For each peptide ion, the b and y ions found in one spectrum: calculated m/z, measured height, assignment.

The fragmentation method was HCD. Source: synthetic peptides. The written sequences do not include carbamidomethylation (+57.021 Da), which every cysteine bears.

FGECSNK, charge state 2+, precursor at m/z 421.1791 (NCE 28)
147.113 / 12.3 [y1]
205.097 / 21.2 [b2]
261.156 / 7.7 [y2]
319.134 / 0.7 [y5++]
334.140 / 5.1 [b3]
347.645 / 0.6 [y6++]
348.188 / 9.4 [y3]
494.170 / 0.8 [b4]
508.218 / 23.3 [y4]
637.261 / 24.6 [y5]
694.282 / 100.0 [y6]

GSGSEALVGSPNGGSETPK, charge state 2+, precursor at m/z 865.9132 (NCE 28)
244.166 / 7.5 [y2]
289.114 / 1.2 [b4]
345.213 / 2.8 [y3]
418.157 / 1.5 [b5]
489.194 / 6.6 [b6]
602.278 / 18.0 [b7]
675.331 / 2.9 [y7]
701.346 / 19.7 [b8]
758.368 / 4.5 [b9]
845.400 / 3.8 [b10]
886.427 / 32.9 [y9]
973.458 / 16.4 [y10]
1030.480 / 100.0 [y11]
1129.548 / 43.9 [y12]
1242.632 / 14.4 [y13]
1313.670 / 8.2 [y14]

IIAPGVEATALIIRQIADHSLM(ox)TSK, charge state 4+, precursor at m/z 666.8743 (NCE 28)
147.113 / 2.6 [y1]
227.175 / 55.5 [b2]
298.213 / 21.9 [b3]
410.205 / 2.0 [y7++]
662.366 / 5.5 [y18+++]
682.344 / 3.1 [y6]
705.381 / 8.9 [y19+++]
738.403 / 4.1 [y20+++]
757.411 / 13.0 [y21+++]
758.401 / 6.3 [y13++]
789.762 / 100.0 [y22+++]
813.441 / 79.2 [y23+++]
814.943 / 3.2 [y14++]
819.403 / 3.9 [y7]
871.485 / 5.9 [y15++]
957.527 / 4.8 [y17++]
993.046 / 4.6 [y18++]
1057.567 / 5.1 [y19++]
1135.612 / 4.2 [y21++]

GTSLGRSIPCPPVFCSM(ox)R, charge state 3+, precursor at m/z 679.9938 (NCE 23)
159.076 / 1.2 [b2]
175.119 / 1.7 [y1]
358.646 / 2.2 [y5++]
359.193 / 1.4 [b4]
386.719 / 1.4 [b8++]
409.186 / 1.2 [y3]
435.246 / 6.1 [b9++]
456.707 / 2.6 [y7++]
505.233 / 100.0 [y8++]
515.261 / 17.9 [b10++]
563.787 / 8.9 [b11++]
569.217 / 4.1 [y4]
612.314 / 7.3 [b12++]
633.775 / 24.6 [y10++]
659.347 / 4.1 [b7]
661.848 / 8.4 [b13++]
716.285 / 19.9 [y5]
735.382 / 2.4 [b14++]
772.431 / 32.6 [b8]
815.354 / 4.1 [y6]
912.407 / 21.4 [y7]
940.452 / 5.7 [y16++]
1009.459 / 29.6 [y8]
1029.515 / 43.5 [b10]
1169.490 / 1.9 [y9]
1266.543 / 3.0 [y10]